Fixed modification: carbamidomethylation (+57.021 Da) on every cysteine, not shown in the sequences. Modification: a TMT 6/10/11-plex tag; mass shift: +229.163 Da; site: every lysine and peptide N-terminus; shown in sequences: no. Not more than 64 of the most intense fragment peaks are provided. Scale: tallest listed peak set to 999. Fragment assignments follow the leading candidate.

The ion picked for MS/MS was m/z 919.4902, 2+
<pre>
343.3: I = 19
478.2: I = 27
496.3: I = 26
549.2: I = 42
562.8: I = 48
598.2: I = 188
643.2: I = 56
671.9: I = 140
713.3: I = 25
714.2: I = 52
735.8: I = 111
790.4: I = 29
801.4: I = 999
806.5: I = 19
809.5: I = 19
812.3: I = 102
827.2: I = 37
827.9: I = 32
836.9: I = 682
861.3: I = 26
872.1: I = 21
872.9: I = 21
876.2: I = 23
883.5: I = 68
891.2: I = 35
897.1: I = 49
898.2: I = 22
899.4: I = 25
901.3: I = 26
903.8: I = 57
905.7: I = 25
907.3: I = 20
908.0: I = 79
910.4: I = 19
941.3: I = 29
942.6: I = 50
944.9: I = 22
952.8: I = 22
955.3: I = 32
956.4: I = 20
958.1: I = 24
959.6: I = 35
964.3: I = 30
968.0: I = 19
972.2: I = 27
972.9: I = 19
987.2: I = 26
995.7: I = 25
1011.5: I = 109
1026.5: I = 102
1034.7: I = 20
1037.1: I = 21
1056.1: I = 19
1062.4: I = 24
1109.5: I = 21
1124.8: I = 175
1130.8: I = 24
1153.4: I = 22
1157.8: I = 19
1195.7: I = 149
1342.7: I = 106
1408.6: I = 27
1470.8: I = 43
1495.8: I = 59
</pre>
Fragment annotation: 1124.8 [b9] | 1195.7 [b10] | 1011.5 [b8] | 1342.7 [b11] | 1026.5 [y9] | 812.3 [b6] | 883.5 [b7] | 1495.8 [y14] | 643.2 [y5] | 714.2 [y6] | 1470.8 [b12] | 827.2 [y7] | 955.3 [y8] | 478.2 [y4-H2O] | 1408.6 [y13] | 496.3 [y4] | 713.3 [b5] | 956.4 [y8 isotope] | 343.3 [b1]
ID: LSPDAVAQLAFQMAF
P(correct): 0.99
Precursor mass error: +0.6 ppm; Explained intensity: 28%; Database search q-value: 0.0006; From protein: Carnitine O-palmitoyltransferase 2, mitochondrial (Cpt2, P52825); Location: 461-475; Organism: Mus musculus; Measured neutral mass: 1836.966 Da; Residues the ladder does not order: P3-A5, M13-F15

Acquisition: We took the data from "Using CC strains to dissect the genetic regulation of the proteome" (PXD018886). Origin (species): Mus musculus. Sample conditions: material: liver; strain: Collaborative Cross inbred strains (mixed); mixed: 10 Collaborative Cross mice of both sexes plus pooled reference channel. enzyme=trypsin. Measured on Orbitrap Fusion Lumos (CID). Fragment tolerance: 0.5 m/z.